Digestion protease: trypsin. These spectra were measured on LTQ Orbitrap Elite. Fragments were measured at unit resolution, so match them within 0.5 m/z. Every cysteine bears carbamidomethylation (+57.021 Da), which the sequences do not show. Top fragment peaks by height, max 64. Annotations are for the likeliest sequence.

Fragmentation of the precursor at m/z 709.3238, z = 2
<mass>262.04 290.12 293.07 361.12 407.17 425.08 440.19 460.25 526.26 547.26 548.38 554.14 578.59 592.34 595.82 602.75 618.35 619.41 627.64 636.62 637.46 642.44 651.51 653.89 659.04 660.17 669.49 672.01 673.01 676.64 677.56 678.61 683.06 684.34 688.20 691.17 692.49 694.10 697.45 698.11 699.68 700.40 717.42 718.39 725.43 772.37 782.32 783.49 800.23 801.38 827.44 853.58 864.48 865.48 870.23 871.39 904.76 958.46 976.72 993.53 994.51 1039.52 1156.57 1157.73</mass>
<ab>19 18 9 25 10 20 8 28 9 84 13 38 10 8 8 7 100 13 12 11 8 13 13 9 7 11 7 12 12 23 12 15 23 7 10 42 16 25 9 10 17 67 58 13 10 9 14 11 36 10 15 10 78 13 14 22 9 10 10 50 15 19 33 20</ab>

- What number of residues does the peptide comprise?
  Length: 12 residues.

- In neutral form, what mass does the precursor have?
  Take the m/z, subtract 1.00728, multiply what remains by 2, and you get 1416.633 Da.

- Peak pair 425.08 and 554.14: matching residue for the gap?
  Measured gap 129.06 versus residue mass 129.04: a match to glutamate (E).

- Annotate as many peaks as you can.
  [(290.12, "y2+"), (361.12, "y3+"), (460.25, "y4+"), (547.26, "y5+"), (618.35, "y6+"), (717.42, "y7+"), (864.48, "y8+"), (993.53, "y9+"), (1156.57, "y10+"), (262.04, "b2+"), (425.08, "b3+"), (554.14, "b4+"), (800.23, "b6+"), (871.39, "b7+"), (958.46, "b8+"), (407.17, "b3-H2O+"), (684.34, "b5-NH3+"), (782.32, "b6-H2O+"), (1039.52, "b9-H2O+"), (526.26, "a4+"), (772.37, "a6+"), (700.40, "parent-H2O++"), (548.38, "y5+ 13C"), (619.41, "y6+ 13C"), (718.39, "y7+ 13C"), (801.38, "b6+ 13C"), (865.48, "y8+ 13C"), (994.51, "y9+ 13C"), (1157.73, "y10+ 13C")]

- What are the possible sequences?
  CTYEFVASVADR (0.99)